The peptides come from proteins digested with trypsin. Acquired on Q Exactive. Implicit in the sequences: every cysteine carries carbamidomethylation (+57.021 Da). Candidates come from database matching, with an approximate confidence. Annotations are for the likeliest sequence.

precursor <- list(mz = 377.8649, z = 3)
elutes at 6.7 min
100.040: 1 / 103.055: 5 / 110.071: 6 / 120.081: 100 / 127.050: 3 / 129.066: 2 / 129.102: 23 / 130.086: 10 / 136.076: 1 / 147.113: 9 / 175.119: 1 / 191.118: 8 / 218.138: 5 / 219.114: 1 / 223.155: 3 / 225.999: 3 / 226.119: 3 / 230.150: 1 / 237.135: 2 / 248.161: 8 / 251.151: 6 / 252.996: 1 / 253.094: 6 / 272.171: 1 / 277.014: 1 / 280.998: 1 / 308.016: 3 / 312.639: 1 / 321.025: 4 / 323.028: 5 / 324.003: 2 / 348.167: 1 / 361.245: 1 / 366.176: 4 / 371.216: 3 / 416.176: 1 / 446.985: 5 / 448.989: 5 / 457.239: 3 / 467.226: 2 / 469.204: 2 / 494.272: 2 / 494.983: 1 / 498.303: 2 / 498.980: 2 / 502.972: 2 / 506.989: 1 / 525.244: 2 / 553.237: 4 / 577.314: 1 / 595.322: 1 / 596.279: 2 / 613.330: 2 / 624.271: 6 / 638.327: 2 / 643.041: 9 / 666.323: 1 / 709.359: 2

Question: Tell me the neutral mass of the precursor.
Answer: That works out to 1130.573 Da: (m/z − 1.00728) × 3.

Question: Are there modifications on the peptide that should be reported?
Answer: No, none to report.

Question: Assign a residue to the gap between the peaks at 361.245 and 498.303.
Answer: Gap of 137.058 observed, consistent with residue mass 137.059 for histidine (H).

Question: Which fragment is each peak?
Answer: 147.113 y1 +K, 248.161 y2 +T, 361.245 y3 +L, 498.303 y4 +H, 613.330 y5 +D, 371.216 y6^2 +K, 457.239 y8^2 +GD, 219.114 b2 +FA, 129.102 y1-H2O, 130.086 y1-NH3, 230.150 y2-H2O, 595.322 y5-H2O, 191.118 a2, 129.066 int AG, 223.155 int HL-CO, 251.151 int HL, 253.094 int DH, 366.176 int DHL, 416.176 int GDKD, 467.226 int DHLT, 494.272 int KDHL, 110.071 imm H, 120.081 imm F

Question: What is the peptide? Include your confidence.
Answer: FAGDKDHLTK [high, 99%]

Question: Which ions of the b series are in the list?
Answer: b2.

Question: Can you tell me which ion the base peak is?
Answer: The peak at m/z 120.081 is assigned to imm F, which represents the immonium ion of phenylalanine.

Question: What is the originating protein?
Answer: Protein S100-A10 (S100a10, P08207), residues 19 to 28.